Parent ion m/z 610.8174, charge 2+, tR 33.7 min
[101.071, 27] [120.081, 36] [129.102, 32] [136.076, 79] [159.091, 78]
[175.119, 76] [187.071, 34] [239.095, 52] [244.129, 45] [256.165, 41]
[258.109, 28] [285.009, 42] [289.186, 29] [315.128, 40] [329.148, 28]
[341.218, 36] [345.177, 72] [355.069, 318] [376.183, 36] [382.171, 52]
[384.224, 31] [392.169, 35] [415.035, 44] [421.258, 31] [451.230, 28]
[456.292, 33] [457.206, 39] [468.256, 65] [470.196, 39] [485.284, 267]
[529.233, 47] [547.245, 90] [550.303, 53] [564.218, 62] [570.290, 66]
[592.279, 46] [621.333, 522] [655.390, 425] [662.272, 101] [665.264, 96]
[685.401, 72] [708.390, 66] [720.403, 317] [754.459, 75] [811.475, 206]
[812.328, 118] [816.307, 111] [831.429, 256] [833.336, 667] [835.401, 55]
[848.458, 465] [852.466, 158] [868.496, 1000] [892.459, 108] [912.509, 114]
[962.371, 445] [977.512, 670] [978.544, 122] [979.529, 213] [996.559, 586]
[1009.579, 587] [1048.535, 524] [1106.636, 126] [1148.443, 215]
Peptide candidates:
* TAAEQVAEFVR (high)
Formula: C53H85N15O18; Calculated mass: 1219.6197 Da; Mass error: +0.4 ppm; Explained intensity: 29%; Cleavages seen: 8 of 10; Order not shown by the fragments: T1-A2, F9-V10
Annotation:
101.071 imm(Q)
120.081 imm(F)
175.119 y1
244.129 b3
421.258 y3
550.303 y4
621.333 y5
720.403 y6
831.429 y7-NH3
848.458 y7
977.512 y8
1048.535 y9
Looks chimeric with: GEQAALIWEGNDENER [z=3] - b2 187.071, b3 315.128, b5 457.206, y4 547.245, b6 570.290, y5 662.272, y7 833.336

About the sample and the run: Species sampled: Chlamydomonas reinhardtii. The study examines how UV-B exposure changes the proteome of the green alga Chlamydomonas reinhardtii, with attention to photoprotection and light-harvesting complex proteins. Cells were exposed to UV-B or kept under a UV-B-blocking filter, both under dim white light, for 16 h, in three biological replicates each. Enzymatic digestion was performed using trypsin. Measurements were performed with Q Exactive HF as the instrument.